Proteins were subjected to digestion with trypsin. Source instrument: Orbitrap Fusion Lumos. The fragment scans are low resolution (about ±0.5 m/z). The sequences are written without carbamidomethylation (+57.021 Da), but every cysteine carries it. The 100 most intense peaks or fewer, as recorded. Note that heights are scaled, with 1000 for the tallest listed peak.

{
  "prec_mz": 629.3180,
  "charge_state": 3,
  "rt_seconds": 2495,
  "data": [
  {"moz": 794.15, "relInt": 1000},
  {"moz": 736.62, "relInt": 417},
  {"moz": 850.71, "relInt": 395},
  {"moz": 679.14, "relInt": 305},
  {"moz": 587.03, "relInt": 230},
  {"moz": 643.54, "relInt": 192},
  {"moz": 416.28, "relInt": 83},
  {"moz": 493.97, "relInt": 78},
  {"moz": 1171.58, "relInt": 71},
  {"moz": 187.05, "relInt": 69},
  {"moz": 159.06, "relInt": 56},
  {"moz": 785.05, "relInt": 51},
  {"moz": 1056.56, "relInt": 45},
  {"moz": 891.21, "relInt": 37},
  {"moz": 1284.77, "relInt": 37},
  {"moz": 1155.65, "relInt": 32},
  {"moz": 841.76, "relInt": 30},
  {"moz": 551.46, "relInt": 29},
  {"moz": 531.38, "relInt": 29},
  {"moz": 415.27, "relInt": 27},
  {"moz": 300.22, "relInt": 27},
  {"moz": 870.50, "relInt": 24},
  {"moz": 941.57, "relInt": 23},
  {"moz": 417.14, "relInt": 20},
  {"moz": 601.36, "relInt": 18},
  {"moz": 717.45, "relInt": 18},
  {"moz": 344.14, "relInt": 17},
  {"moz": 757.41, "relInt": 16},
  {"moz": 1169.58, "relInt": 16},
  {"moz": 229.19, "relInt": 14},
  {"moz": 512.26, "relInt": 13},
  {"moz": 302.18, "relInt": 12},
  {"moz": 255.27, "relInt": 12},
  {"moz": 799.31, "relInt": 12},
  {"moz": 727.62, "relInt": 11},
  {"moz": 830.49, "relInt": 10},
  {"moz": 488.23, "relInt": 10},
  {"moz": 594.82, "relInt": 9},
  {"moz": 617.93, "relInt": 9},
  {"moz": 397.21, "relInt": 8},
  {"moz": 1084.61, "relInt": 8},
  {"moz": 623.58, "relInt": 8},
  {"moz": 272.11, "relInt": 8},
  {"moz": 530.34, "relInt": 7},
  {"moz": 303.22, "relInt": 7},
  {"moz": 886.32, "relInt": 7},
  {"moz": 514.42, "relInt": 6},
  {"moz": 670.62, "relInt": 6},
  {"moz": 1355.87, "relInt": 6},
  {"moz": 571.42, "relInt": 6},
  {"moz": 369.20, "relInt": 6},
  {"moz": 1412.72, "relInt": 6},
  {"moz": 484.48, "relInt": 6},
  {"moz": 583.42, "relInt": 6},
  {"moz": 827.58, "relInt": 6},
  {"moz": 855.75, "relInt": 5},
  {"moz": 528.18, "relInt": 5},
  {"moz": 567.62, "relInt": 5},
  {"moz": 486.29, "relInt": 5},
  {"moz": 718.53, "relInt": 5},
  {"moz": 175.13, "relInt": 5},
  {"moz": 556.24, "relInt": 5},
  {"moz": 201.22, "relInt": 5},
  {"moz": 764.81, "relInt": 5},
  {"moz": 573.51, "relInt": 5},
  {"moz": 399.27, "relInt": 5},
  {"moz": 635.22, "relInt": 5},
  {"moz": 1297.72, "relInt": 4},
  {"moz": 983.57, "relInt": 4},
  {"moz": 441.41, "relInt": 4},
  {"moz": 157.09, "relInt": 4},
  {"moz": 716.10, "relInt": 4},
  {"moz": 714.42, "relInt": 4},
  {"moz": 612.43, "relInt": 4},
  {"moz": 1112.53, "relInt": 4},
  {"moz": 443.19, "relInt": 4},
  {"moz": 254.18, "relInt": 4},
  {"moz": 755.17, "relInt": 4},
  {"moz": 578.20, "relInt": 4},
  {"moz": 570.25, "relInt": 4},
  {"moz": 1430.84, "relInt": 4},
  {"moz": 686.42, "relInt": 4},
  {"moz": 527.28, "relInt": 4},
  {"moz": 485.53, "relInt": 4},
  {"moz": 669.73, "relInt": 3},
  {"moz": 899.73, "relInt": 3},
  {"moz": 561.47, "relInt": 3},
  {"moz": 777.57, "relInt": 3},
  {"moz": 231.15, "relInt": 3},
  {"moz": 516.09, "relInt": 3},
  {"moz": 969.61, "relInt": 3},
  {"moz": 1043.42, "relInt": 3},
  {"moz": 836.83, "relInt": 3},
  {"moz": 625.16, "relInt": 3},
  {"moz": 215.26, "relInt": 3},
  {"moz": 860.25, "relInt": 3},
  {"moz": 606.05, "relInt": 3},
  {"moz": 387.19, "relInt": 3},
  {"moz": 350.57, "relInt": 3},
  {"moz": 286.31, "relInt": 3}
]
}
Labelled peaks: 187.05 b2, 300.22 b3, 415.27 b4, 416.28 y4, 417.14 y4 13C, 493.97 y8 2+, 531.38 y5, 551.46 y9 2+, 587.03 y10 2+, 643.54 y11 2+, 679.14 y12 2+, 736.62 y13 2+, 785.05 y14-H2O 2+, 794.15 y14 2+, 850.71 y15 2+, 1056.56 b10, 1155.65 y10-NH3
Peptide matches:
  DALDDAIADRLWDLAGR (99%)
Chemical formula: C81H128N24O28
Theoretical neutral mass: 1884.9330 Da
Precursor error: -0.4 ppm